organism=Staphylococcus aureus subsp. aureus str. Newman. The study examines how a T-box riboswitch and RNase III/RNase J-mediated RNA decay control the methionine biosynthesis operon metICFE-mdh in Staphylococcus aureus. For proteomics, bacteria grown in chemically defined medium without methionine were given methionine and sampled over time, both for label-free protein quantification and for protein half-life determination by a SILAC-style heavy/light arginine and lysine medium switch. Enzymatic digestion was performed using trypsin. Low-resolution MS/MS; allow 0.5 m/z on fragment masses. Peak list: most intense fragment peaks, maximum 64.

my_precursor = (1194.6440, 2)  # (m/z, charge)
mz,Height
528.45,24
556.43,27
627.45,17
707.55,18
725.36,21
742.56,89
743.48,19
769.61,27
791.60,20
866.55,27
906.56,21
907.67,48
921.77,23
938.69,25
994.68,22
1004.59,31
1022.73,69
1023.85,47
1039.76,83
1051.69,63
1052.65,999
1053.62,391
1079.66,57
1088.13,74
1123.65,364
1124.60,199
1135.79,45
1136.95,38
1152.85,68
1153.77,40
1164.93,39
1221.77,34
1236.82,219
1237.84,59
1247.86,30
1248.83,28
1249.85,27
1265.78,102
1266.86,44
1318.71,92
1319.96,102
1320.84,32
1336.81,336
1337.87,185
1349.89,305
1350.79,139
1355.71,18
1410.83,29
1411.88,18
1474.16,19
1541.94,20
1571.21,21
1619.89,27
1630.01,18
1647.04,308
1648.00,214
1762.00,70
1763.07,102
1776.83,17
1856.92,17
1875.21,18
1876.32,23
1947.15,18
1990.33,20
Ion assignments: 1052.65 -> y8, 1053.62 -> y8 iso1, 1123.65 -> y9, 1336.81 -> b13, 1647.04 -> y14, 1349.89 -> y11, 1236.82 -> y10, 1648.00 -> y14 iso1, 1124.60 -> y9 iso1, 1337.87 -> b13 iso1, 1350.79 -> y11 iso1, 1265.78 -> b12, 1319.96 -> b13-NH3, 1318.71 -> b13-H2O, 742.56 -> b7, 1039.76 -> b10, 1762.00 -> y15, 1022.73 -> b10-NH3, 1152.85 -> b11, 1135.79 -> b11-NH3, 1266.86 -> b12 iso1, 1153.77 -> b11 iso1, 1136.95 -> b11-NH3 iso1, 1320.84 -> b13-NH3 iso1, 1247.86 -> b12-H2O, 769.61 -> y6, 556.43 -> y4, 1619.89 -> b15, 725.36 -> b7-NH3, 743.48 -> b7 iso1, 627.45 -> b6
Best hit: TLQGNLDPSILLAPWNVIEER(+10)
How sure: secure
Not ruled out: n/a
Formula: C101[13C]6H172N24[15N]4O33 | Calculated mass: 2387.2724 Da | Backbone bonds with an ion: 8 of 20 | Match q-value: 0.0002 | Taxon: Staphylococcus aureus | Order not fixed by the main ion series: T1-L6, P8-I10, P14-W15, N16-V17, I18-R21